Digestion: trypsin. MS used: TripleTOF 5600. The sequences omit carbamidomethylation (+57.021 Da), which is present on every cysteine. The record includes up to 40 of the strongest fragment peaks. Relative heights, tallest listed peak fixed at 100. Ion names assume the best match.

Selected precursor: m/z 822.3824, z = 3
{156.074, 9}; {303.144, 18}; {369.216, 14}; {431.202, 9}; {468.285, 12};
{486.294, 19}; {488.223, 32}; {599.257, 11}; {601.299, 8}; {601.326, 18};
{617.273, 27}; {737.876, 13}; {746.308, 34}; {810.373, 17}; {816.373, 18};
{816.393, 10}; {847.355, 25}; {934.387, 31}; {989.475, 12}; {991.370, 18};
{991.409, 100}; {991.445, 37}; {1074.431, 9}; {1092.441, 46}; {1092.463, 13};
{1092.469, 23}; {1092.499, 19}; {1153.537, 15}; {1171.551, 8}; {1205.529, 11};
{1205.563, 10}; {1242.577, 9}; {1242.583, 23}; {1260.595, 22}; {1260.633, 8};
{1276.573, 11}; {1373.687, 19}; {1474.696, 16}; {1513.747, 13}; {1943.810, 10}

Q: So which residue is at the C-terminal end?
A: Histidine, H.

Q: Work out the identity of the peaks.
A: 156.07 y(1) +H, 303.14 y(2) +F, 431.20 y(3) +Q, 488.22 y(4) +G, 617.27 y(5) +E, 746.31 y(6) +E, 847.36 y(7) +T, 934.39 y(8) +S, 991.41 y(9) +G, 1092.46 y(10) +T, 1205.53 y(11) +L, 1276.57 y(12) +A, 486.29 b(5), 601.33 b(6) +D, 1260.60 b(13), 1373.69 b(14) +L, 1474.70 b(15) +T, 599.26 y(5)-H2O, 1074.43 y(10)-H2O, 369.22 b(4)-H2O, 468.29 b(5)-H2O, 1171.55 b(12)-H2O, 1242.58 b(13)-H2O, 1513.75 b(16)-H2O, 816.37 precursor-H2O+++

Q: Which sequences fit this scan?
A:
* IATTVDPN[Deamidated]SSTTALTGSTEEGQFH	90%

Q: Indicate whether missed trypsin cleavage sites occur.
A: No.

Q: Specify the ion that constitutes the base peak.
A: The peak at m/z 991.409 is y(9): the last 9 residues (GSTEEGQFH), charge 1+.